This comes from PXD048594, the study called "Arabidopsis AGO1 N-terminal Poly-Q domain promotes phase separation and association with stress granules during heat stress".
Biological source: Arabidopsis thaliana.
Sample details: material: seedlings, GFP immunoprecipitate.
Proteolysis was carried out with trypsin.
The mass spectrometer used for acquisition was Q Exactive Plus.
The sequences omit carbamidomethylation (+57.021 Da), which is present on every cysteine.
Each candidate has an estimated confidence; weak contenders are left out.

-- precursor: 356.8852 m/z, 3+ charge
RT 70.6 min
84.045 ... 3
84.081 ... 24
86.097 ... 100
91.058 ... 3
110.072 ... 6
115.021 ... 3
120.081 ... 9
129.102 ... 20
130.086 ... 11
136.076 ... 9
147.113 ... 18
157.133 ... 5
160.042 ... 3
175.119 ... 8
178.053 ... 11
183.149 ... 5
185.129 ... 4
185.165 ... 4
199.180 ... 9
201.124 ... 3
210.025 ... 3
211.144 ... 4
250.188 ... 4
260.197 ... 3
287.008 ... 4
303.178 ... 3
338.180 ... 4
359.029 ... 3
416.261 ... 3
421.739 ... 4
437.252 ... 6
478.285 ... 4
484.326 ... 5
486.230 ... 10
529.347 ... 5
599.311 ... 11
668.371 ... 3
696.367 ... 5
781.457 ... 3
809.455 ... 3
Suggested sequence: ILVDRDPIK
Probability: 0.98
Modified residues: none
Intensity explained: 63%
Bonds covered: 4 of 8
Taxon: Arabidopsis thaliana
Peaks accounted for: immonium K-17 (84.08), immonium L/I (86.10), y1-18 (129.10), y1-17 (130.09), y1 (147.11), internal PI-28 (183.15), a2 (199.18), internal PI (211.14), y2 (260.20), y7^2+ (421.74), y8^2+ (478.29), internal VDRD (486.23), a7 (781.46), b7 (809.46)